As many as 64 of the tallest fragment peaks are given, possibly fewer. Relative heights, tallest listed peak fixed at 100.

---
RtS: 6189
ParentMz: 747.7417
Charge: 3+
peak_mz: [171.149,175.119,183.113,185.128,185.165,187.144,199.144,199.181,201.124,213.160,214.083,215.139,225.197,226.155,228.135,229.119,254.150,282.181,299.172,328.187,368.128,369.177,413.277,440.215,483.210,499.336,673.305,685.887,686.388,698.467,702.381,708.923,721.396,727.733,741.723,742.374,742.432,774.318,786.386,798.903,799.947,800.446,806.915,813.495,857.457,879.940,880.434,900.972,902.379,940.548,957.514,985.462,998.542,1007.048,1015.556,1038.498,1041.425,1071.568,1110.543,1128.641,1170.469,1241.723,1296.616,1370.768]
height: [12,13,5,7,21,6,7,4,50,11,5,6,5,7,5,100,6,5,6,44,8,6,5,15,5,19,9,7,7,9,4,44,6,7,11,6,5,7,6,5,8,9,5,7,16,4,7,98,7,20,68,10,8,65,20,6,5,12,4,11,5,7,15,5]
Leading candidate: VEVISDDIELISDDAKPVKR
Confidence: near certain
Modified residues: none
Calculated monoisotopic mass: 2240.1900 Da
Explained intensity: 66%
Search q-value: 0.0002
Observed mass: 2240.203 Da
Stretches of unproven order: S12-D13, A15-K16, P17-K19
Explained peaks: 175.12 -> y1, 185.17 -> int(VI-CO), 201.12 -> a2, 213.16 -> int(VI), 226.16 -> int(KP), 229.12 -> b2, 328.19 -> b3, 499.34 -> y4, 685.89 -> y12++, 686.39 -> y12++ iso1, 698.47 -> y6, 742.43 -> y13++, 799.95 -> y14++, 800.45 -> y14++ iso1, 813.50 -> y7, 857.46 -> y15++, 900.97 -> y16++, 957.51 -> y17++, 1007.05 -> y18++, 1015.56 -> y9, 1071.57 -> y19++, 1128.64 -> y10, 1241.72 -> y11, 1370.77 -> y12

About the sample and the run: Source organism: Drosophila melanogaster. The digest was prepared with trypsin. Instrument = Q Exactive Plus; fragmentation = HCD.